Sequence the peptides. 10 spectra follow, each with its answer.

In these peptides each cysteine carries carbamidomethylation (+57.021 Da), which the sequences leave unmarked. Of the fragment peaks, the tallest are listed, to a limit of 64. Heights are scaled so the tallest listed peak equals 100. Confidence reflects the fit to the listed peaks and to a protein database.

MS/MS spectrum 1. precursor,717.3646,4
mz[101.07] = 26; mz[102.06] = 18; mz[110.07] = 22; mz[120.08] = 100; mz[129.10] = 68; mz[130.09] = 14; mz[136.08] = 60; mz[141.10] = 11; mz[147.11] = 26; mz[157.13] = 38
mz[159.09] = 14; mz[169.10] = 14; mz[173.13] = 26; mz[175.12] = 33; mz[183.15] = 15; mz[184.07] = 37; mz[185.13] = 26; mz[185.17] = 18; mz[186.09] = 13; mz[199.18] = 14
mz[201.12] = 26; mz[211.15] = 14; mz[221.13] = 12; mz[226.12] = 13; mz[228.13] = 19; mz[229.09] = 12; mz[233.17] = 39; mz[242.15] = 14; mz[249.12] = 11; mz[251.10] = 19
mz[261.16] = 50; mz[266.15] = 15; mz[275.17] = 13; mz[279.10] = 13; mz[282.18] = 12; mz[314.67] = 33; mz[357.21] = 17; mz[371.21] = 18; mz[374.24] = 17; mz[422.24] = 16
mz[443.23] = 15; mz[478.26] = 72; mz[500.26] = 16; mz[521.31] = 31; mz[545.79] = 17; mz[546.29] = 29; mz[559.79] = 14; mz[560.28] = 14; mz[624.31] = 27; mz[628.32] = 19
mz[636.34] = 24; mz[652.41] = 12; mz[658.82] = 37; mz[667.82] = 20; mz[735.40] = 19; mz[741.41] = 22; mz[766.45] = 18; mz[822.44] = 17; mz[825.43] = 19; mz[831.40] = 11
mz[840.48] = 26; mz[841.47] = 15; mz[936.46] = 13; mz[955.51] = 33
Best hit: IAPPAPHQIVDYESLANNNSVDFLNK 0.90
Mods: none
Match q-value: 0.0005
Explained peaks: [(147.11, "y1 +K"), (261.16, "y2 +N"), (374.24, "y3 +L"), (521.31, "y4 +F"), (636.34, "y5 +D"), (735.40, "y6 +V"), (822.44, "y7 +S"), (185.13, "b2 +IA"), (282.18, "b3 +P"), (129.10, "y1-H2O"), (130.09, "y1-NH3"), (357.21, "y3-NH3"), (157.13, "a2"), (266.15, "internal APP"), (500.26, "internal PPAPH"), (628.32, "internal PPAPHQ"), (101.07, "immonium Q"), (102.06, "immonium E"), (110.07, "immonium H"), (120.08, "immonium F"), (136.08, "immonium Y")]

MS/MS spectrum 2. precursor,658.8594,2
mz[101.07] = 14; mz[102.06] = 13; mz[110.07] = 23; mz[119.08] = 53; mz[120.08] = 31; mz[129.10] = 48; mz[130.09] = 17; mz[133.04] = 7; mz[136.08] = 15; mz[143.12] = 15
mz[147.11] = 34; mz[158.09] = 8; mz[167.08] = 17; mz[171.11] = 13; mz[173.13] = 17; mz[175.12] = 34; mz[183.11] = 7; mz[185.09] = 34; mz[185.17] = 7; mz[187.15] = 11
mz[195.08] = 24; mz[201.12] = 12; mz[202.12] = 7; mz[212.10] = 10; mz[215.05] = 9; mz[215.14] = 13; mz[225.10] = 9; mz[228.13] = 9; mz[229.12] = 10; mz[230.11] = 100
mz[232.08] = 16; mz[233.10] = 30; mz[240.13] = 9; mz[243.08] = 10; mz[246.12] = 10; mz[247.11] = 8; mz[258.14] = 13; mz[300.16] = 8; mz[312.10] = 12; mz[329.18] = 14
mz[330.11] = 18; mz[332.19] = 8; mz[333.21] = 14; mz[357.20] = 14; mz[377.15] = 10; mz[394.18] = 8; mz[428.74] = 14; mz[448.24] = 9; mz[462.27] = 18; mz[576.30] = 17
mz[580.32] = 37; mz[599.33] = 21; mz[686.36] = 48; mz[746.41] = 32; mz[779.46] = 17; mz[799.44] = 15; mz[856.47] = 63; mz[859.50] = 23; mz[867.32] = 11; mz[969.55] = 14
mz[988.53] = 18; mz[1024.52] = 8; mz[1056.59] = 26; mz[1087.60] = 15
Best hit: TQVELGIQDSVK 0.99
Mods: none
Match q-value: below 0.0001
Explained peaks: [(147.11, "y1 +K"), (333.21, "y3 +SV"), (448.24, "y4 +D"), (576.30, "y5 +Q"), (746.41, "y7 +GI"), (859.50, "y8 +L"), (988.53, "y9 +E"), (1087.60, "y10 +V"), (230.11, "b2 +TQ"), (329.18, "b3 +V"), (129.10, "y1-H2O"), (130.09, "y1-NH3"), (599.33, "y11-H2O(2+)"), (212.10, "b2-H2O"), (202.12, "a2"), (101.07, "immonium Q"), (102.06, "immonium E")]

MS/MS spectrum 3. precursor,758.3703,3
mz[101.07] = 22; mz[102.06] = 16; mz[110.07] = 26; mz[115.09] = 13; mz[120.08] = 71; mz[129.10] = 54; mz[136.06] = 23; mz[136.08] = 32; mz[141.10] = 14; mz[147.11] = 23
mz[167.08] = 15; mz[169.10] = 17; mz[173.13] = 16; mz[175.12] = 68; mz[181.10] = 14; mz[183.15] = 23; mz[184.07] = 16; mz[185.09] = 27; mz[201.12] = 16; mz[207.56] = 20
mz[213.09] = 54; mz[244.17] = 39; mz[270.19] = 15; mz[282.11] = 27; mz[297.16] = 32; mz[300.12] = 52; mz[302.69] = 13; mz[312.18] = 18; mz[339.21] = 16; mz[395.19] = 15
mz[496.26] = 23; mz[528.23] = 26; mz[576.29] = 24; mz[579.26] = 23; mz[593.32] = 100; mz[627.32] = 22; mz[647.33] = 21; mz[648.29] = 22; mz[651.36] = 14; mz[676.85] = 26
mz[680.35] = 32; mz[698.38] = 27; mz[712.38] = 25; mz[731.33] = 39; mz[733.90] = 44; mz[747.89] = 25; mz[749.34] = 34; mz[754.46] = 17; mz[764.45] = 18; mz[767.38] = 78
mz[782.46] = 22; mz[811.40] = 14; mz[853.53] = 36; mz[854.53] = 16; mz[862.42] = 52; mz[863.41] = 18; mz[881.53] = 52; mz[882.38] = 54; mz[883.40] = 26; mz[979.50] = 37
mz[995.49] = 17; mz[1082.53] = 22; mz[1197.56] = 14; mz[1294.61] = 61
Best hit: RLS[+79.9663]AASTIVPDSLDSSPPSHR 0.95
Mods: phosphorylation on S3
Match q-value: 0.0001
Explained peaks: [(175.12, "y1 +R"), (312.18, "y2 +H"), (496.26, "y4 +PS"), (593.32, "y5 +P"), (297.16, "y5(2+)"), (680.35, "y6 +S"), (767.38, "y7 +S"), (995.49, "y9 +LD"), (1082.53, "y10 +S"), (1197.56, "y11 +D"), (1294.61, "y12 +P"), (270.19, "b2 +RL"), (579.26, "b5 +S[+79.9663]AA"), (979.50, "b9"), (576.29, "y5-NH3"), (339.21, "b3-H3PO4"), (648.29, "b6-H2O"), (749.34, "b7-H2O"), (782.46, "b8-H3PO4"), (862.42, "b8-H2O"), (863.41, "b8-NH3"), (167.08, "internal SP-H2O"), (173.13, "internal SL-CO"), (185.09, "internal SP"), (201.12, "internal SL"), (213.09, "internal PD"), (282.11, "internal PDS-H2O"), (300.12, "internal PDS"), (528.23, "internal PDSLD"), (110.07, "immonium H")]

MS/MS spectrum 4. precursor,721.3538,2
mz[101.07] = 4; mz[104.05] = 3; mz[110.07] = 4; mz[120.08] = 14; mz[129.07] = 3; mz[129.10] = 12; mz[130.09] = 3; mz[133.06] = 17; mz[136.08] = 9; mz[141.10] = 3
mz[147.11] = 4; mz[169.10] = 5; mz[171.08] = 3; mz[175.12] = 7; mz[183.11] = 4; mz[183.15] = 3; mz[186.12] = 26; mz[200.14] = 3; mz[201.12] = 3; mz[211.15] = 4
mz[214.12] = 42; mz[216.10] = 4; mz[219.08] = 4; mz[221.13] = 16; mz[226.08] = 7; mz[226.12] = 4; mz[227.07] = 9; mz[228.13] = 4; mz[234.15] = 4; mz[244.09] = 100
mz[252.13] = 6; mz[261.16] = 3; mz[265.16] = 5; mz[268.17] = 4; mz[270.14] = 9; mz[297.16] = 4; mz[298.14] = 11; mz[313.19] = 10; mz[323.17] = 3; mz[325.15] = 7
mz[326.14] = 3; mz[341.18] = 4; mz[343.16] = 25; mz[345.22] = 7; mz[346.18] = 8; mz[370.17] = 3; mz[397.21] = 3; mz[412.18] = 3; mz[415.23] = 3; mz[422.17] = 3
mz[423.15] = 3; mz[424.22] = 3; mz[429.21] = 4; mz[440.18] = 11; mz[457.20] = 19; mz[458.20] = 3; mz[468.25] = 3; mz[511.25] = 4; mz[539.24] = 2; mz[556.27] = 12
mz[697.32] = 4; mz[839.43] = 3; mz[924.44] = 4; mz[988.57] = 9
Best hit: LSSMVNLNDYASK 0.90
Mods: none
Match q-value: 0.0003
Explained peaks: [(147.11, "y1 +K"), (234.15, "y2 +S"), (468.25, "y4 +YA"), (697.32, "y6 +ND"), (924.44, "y8 +NL"), (201.12, "b2 +LS"), (129.10, "y1-H2O"), (130.09, "y1-NH3"), (183.11, "b2-H2O"), (270.14, "b3-H2O"), (104.05, "immonium M"), (136.08, "immonium Y")]

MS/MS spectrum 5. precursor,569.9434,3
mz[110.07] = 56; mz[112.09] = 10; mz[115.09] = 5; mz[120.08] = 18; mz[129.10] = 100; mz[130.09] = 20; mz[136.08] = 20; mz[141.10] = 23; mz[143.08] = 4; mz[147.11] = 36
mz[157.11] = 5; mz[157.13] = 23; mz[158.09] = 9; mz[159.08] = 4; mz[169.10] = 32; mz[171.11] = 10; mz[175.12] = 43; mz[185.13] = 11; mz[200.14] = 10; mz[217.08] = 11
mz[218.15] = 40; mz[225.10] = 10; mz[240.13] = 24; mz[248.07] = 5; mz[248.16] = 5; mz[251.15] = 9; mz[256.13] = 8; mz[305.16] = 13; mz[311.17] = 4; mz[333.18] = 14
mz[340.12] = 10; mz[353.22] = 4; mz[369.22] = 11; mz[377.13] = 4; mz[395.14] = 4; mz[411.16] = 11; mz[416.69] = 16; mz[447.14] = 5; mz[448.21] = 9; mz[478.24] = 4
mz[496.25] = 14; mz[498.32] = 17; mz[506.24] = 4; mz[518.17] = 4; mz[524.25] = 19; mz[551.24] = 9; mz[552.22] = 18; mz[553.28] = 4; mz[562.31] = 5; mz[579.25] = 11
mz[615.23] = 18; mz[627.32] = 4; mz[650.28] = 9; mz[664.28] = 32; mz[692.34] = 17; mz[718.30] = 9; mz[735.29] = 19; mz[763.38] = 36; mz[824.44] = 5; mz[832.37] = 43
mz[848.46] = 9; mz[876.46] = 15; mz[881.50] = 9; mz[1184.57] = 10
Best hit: LADSHPAALPASEDDAK 0.99
Mods: none
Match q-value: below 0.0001
Explained peaks: [(147.11, "y1 +K"), (218.15, "y2 +A"), (333.18, "y3 +D"), (448.21, "y4 +D"), (664.28, "y6 +SE"), (832.37, "y8 +PA"), (416.69, "y8(2+)"), (1184.57, "y12"), (185.13, "b2 +LA"), (524.25, "b5 +DSH"), (692.34, "b7 +PA"), (763.38, "b8 +A"), (876.46, "b9 +L"), (129.10, "y1-H2O"), (130.09, "y1-NH3"), (200.14, "y2-H2O"), (718.30, "y7-NH3"), (506.24, "b5-H2O"), (157.13, "a2"), (496.25, "a5"), (848.46, "a9"), (115.09, "internal AA-CO"), (141.10, "internal PA-CO"), (143.08, "internal AA"), (159.08, "internal AS"), (169.10, "internal PA"), (217.08, "internal SE"), (225.10, "internal SH"), (240.13, "internal PAA"), (256.13, "internal PAS"), (340.12, "internal DSH"), (353.22, "internal PAAL"), (411.16, "internal ADSH"), (447.14, "internal SEDD"), (615.23, "internal PASEDD"), (110.07, "immonium H")]

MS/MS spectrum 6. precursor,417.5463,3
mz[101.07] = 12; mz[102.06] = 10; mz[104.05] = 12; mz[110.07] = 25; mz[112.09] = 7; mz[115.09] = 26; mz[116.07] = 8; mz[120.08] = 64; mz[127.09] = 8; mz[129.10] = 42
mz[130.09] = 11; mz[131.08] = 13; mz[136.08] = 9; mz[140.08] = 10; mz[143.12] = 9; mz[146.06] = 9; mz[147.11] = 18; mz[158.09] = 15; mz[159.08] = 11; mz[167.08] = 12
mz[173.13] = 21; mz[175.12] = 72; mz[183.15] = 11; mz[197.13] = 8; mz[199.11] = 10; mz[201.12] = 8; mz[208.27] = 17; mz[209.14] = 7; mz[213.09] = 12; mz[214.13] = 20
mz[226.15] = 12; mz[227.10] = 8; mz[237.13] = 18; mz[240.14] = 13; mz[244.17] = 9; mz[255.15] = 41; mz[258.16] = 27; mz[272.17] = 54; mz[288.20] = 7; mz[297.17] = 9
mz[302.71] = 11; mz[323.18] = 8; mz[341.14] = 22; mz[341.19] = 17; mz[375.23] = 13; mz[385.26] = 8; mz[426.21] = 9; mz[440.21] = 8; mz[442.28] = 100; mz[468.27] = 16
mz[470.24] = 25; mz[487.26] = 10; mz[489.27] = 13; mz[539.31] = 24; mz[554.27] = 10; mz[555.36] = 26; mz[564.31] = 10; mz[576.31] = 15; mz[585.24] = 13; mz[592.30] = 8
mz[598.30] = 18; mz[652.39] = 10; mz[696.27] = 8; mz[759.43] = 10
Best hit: RTT[+79.9663]EQLGLPR 0.85; else RT[+79.9663]TEQLGLPR 0.10
Same sequence; the site is what is uncertain.
Mods: phosphorylation on T3
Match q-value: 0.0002
Explained peaks, assuming the first: [(175.12, "y1 +R"), (272.17, "y2 +P"), (385.26, "y3 +L"), (442.28, "y4 +G"), (555.36, "y5 +L"), (258.16, "b2 +RT"), (696.27, "b5 +T[+79.9663]EQ"), (158.09, "y1-NH3"), (255.15, "y2-NH3"), (240.14, "b2-H2O"), (341.19, "b3-H3PO4"), (470.24, "b4-H3PO4"), (598.30, "b5-H3PO4"), (101.07, "immonium Q"), (102.06, "immonium E"), (112.09, "immonium R-NH3")]

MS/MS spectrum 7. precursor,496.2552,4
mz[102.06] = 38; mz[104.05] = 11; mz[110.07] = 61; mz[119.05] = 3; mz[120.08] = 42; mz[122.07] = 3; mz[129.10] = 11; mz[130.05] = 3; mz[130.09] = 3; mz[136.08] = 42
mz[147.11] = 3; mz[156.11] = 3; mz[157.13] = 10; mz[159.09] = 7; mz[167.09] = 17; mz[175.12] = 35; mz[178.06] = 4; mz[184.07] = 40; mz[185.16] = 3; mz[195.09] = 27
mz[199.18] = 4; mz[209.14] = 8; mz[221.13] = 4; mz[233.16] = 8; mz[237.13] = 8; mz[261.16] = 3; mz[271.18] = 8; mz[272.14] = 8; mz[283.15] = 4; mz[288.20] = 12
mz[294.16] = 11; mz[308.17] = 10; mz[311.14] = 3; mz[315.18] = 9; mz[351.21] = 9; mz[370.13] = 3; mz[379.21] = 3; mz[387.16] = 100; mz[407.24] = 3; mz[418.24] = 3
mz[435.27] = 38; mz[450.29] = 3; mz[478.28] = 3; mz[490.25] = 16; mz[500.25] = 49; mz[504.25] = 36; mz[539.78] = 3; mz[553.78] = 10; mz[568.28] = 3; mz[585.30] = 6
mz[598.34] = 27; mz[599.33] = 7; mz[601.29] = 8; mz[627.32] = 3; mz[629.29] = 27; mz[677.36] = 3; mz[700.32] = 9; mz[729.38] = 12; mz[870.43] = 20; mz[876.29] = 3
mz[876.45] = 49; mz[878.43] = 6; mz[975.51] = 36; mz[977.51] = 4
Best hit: RDDLEALGHVFMYFLR 0.99
Mods: none
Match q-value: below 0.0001
Explained peaks: [(175.12, "y1 +R"), (288.20, "y2 +L"), (435.27, "y3 +F"), (598.34, "y4 +Y"), (729.38, "y5 +M"), (876.45, "y6 +F"), (975.51, "y7 +V"), (585.30, "y9(2+) +GH"), (677.36, "y11(2+) +AL"), (272.14, "b2 +RD"), (387.16, "b3 +D"), (500.25, "b4 +L"), (629.29, "b5 +E"), (700.32, "b6 +A"), (870.43, "b8 +LG"), (504.25, "b9(2+) +H"), (553.78, "b10(2+) +V"), (627.32, "b11(2+) +F"), (271.18, "y2-NH3"), (418.24, "y3-NH3"), (370.13, "b3-NH3"), (601.29, "a5"), (167.09, "internal GH-CO"), (195.09, "internal GH"), (209.14, "internal HV-CO"), (233.16, "internal FL-CO"), (237.13, "internal HV"), (261.16, "internal FL"), (283.15, "internal YF-CO"), (294.16, "internal GHV"), (308.17, "internal LGH"), (311.14, "internal YF"), (379.21, "internal ALGH"), (407.24, "internal LGHV"), (102.06, "immonium E"), (104.05, "immonium M"), (110.07, "immonium H"), (120.08, "immonium F"), (136.08, "immonium Y")]

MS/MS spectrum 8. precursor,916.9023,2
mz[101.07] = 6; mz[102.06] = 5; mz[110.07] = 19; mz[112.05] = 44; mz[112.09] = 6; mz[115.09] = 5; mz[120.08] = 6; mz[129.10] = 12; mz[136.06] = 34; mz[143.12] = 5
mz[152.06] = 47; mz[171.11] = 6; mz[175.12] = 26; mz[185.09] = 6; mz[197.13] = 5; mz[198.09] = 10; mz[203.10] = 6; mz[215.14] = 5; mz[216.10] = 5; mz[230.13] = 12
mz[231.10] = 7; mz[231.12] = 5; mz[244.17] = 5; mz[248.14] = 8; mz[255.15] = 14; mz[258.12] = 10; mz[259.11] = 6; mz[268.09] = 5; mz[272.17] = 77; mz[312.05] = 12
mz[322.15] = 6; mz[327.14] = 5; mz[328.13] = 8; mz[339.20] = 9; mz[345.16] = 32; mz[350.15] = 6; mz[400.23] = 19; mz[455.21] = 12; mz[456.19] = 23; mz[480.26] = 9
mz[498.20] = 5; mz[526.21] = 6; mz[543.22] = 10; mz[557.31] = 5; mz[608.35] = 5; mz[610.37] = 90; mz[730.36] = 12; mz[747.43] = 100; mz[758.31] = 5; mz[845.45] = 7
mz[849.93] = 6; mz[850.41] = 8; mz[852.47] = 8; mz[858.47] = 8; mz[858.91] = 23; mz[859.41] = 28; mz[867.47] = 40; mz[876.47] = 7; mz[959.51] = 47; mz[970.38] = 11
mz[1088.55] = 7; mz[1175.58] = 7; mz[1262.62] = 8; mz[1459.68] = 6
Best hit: QFS[+79.9663]QSSEPDHPIQPR 0.95
Mods: phosphorylation on S3
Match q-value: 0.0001
Explained peaks: [(175.12, "y1 +R"), (272.17, "y2 +P"), (400.23, "y3 +Q"), (610.37, "y5 +PI"), (747.43, "y6 +H"), (959.51, "y8 +PD"), (480.26, "y8(2+)"), (1088.55, "y9 +E"), (1175.58, "y10 +S"), (1262.62, "y11 +S"), (255.15, "y2-NH3"), (1459.68, "y13-H3PO4"), (730.36, "y13-H3PO4(2+)"), (258.12, "b2-H2O"), (259.11, "b2-NH3"), (345.16, "b3-H3PO4"), (101.07, "a1"), (248.14, "a2"), (198.09, "internal QS-H2O"), (216.10, "internal QS"), (339.20, "internal PIQ"), (350.15, "internal PDH"), (102.06, "immonium E"), (110.07, "immonium H"), (112.09, "immonium R-NH3"), (120.08, "immonium F")]

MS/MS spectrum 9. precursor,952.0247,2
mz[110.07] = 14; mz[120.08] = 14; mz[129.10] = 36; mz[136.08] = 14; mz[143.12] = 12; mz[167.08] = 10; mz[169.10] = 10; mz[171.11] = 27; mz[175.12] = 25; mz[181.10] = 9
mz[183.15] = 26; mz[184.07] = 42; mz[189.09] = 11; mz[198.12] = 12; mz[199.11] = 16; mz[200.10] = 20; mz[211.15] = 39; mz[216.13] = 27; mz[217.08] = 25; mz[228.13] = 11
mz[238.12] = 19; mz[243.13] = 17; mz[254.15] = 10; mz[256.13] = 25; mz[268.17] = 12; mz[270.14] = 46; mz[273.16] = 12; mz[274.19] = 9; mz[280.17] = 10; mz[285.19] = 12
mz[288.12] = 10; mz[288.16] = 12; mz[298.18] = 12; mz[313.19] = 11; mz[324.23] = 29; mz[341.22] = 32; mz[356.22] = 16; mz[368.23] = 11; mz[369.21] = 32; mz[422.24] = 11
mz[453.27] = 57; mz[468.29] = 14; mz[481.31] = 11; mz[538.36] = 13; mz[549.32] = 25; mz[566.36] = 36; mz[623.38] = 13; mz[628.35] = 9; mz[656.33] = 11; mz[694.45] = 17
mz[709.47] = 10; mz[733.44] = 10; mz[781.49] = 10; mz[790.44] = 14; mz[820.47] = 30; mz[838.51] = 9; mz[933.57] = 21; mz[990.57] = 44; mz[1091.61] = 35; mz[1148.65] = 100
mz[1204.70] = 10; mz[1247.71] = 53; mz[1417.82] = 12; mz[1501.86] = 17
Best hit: TDAPTGLVGTGLSAIGGLFR 0.90
Mods: none
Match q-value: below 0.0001
Explained peaks: [(175.12, "y1 +R"), (549.32, "y5"), (733.44, "y7 +AI"), (820.47, "y8 +S"), (933.57, "y9 +L"), (990.57, "y10 +G"), (1091.61, "y11 +T"), (1148.65, "y12 +G"), (1247.71, "y13 +V"), (1417.82, "y15 +GL"), (217.08, "b2 +TD"), (288.12, "b3 +A"), (656.33, "b7"), (1501.86, "y16-NH3"), (189.09, "a2"), (228.13, "internal IGG"), (238.12, "internal PTG-H2O"), (256.13, "internal PTG"), (270.14, "internal APT"), (341.22, "internal IGGL"), (369.21, "internal PTGL"), (468.29, "internal PTGLV"), (120.08, "immonium F")]

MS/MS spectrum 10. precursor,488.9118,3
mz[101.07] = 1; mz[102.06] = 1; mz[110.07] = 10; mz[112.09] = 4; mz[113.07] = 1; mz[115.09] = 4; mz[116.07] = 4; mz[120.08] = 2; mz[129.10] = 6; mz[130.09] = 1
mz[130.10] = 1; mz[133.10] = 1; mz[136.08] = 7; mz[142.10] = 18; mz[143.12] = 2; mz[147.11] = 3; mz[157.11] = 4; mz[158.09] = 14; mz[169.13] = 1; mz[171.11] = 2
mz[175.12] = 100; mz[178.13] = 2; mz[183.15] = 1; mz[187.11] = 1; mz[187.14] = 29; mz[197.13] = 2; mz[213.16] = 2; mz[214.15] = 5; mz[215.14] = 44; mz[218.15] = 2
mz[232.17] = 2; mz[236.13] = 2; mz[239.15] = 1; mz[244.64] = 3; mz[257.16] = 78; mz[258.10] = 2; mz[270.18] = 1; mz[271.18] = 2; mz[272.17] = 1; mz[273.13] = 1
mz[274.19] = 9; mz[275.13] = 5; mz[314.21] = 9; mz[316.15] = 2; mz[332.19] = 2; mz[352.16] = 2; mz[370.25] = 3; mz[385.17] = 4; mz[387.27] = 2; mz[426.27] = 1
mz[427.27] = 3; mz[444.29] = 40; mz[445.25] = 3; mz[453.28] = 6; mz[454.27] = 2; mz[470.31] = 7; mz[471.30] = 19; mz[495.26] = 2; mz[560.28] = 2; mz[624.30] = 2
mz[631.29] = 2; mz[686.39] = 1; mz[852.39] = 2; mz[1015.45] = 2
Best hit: HHQIDPLEYNAK 0.90
Mods: none
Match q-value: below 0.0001
Explained peaks: [(147.11, "y1 +K"), (218.15, "y2 +A"), (332.19, "y3 +N"), (495.26, "y4 +Y"), (624.30, "y5 +E"), (275.13, "b2 +HH"), (631.29, "b5 +QID"), (316.15, "b5(2+)"), (129.10, "y1-H2O"), (130.09, "y1-NH3"), (385.17, "b3-H2O"), (101.07, "immonium Q"), (102.06, "immonium E"), (110.07, "immonium H"), (136.08, "immonium Y")]

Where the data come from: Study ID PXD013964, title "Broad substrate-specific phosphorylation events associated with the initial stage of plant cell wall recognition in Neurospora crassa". The material is from Neurospora crassa. Proteins were cut into peptides with trypsin. The measurements were made on Q Exactive.